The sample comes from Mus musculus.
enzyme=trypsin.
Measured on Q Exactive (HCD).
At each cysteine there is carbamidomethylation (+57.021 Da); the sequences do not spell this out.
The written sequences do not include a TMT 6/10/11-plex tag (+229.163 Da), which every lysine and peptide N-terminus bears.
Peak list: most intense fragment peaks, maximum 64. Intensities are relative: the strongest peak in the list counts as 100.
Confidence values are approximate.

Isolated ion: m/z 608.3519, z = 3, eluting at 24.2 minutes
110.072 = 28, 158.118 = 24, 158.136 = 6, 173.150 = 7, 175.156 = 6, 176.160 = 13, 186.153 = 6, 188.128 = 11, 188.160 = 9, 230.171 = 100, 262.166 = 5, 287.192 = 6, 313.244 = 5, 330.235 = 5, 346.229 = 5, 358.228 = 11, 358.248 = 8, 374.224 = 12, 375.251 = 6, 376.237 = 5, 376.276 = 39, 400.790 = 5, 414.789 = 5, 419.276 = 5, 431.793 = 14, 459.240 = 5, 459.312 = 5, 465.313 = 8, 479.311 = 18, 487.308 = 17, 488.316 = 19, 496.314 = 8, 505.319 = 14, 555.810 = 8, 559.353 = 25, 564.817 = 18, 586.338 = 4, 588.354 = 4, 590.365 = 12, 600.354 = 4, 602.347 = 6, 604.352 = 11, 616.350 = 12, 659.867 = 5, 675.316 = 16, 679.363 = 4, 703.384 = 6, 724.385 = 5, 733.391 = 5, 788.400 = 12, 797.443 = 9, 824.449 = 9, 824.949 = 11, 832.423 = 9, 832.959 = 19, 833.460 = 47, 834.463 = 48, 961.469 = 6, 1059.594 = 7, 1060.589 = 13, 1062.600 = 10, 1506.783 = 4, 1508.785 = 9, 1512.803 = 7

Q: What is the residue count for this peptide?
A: The peptide has 10 residues.

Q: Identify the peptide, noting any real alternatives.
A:
* GSIESEEKEK (prob. 99%)

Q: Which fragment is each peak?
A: [(230.171, "intact tag"), (287.192, "b1"), (346.229, "a2"), (374.224, "b2"), (376.276, "y1"), (431.793, "y3(2+)"), (459.312, "a3"), (487.308, "b3"), (496.314, "y4(2+)"), (505.319, "y2"), (588.354, "a4"), (602.347, "precursor-H2O(3+)"), (604.352, "y6(2+)"), (616.350, "b4"), (659.867, "b8(2+)"), (703.384, "b5"), (724.385, "b9(2+)"), (832.423, "b6"), (961.469, "b7")]